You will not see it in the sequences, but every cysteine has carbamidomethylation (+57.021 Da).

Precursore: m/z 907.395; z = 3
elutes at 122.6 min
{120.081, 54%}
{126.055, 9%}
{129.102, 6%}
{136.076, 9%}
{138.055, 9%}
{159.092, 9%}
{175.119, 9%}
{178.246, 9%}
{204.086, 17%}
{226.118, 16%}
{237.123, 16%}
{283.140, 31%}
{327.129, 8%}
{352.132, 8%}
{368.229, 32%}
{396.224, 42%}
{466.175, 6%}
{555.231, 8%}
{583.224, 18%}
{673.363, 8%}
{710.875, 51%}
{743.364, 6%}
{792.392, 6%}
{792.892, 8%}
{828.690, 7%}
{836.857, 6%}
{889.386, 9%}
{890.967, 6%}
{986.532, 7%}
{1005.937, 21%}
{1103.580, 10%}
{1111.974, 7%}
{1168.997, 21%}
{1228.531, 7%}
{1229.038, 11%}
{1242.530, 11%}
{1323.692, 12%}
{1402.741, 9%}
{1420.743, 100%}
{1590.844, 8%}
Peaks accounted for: 237.12 = y2, 583.22 = b5, 1005.94 = b16²⁺, 1111.97 = b18²⁺, 1169.00 = b19²⁺, 1242.53 = b20²⁺, 555.23 = a5, 327.13 = internal PDN, 120.08 = imm. F, 159.09 = imm. W
Peptide call: WSDGHPMQFENWRPNQPDNFFA [60%]
Observed mass: 2719.163 Da

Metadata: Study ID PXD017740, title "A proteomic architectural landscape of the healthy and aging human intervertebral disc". The sample analysed here came from Homo sapiens. Experimental condition: material: intervertebral disc; extract: 4M guanidine hydrochloride extract, tryptic peptides; fraction: high pH reversed-phase fraction 2. Enzymatic digestion was performed using trypsin. Tandem mass spectra were obtained on Orbitrap Fusion Lumos by means of HCD fragmentation.